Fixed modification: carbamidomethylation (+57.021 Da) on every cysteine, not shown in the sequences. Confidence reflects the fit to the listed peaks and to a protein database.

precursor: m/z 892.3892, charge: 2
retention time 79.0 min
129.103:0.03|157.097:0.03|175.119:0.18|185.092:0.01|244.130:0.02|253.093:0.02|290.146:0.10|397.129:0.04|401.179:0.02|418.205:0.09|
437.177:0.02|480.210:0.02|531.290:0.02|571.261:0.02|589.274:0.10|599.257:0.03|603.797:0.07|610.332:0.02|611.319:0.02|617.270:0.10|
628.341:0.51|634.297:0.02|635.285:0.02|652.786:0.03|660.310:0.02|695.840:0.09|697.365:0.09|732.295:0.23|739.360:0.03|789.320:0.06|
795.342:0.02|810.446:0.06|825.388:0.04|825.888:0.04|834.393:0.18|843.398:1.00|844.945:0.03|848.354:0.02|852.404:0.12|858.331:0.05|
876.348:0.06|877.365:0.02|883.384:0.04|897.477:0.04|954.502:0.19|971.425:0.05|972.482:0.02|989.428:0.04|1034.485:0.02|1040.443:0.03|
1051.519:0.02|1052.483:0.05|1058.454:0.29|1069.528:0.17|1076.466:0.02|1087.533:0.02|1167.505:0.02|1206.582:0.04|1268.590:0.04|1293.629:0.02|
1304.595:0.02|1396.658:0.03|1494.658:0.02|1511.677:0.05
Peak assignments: 175.119 is y1; 290.146 is y2; 418.205 is y3; 531.290 is y4; 628.341 is y5; 795.342 is y6; 1052.483 is y9; 1167.505 is y10; 652.786 is y11++; 480.210 is b5; 617.270 is b6; 732.295 is b7; 789.320 is b8; 876.348 is b9; 989.428 is b10; 401.179 is y3-NH3; 610.332 is y5-H2O; 611.319 is y5-NH3; 697.365 is y6-H3PO4; 810.446 is y7-H3PO4; 897.477 is y8-H3PO4; 954.502 is y9-H3PO4; 1069.528 is y10-H3PO4; 1206.582 is y11-H3PO4; 603.797 is y11-H3PO4++; 1293.629 is y12-H3PO4; 695.840 is y13-H3PO4++; 739.360 is y14-H3PO4++; 599.257 is b6-H2O; 858.331 is b9-H2O; 971.425 is b10-H2O; 1058.454 is b11-H3PO4; 1268.590 is b13-H3PO4; 1396.658 is b14-H3PO4; 1511.677 is b15-H3PO4; 589.274 is a6; 848.354 is a9; 843.398 is p-H3PO4++; 883.384 is p-H2O++; 157.097 is internal PS-CO; 185.092 is internal PS; 253.093 is internal HD; 437.177 is internal PSHD
Putative peptide: [Gln->pyro-Glu]-QPSPSHDGSLS[Phospho]PLQDR
How sure: 99%
Other possibilities: none
Modifications: cyclisation to pyroglutamate on the N-terminus and phosphorylation on S11 | Elemental formula: C71H111N22O30P | Calculated mass: 1782.7574 Da | Precursor mass error: +3.6 ppm | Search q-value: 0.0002 | Order taken from the database: Q1-S5

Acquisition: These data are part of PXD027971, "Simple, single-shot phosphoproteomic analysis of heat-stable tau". The study covers Macaca mulatta and Rattus norvegicus. Sample details: material: dorsolateral prefrontal cortex; time: 15.5 years of age; age group: young; extract: heat-stable fraction, TiO2 phosphopeptide enrichment. Digestion was done with trypsin. Source instrument: Q Exactive.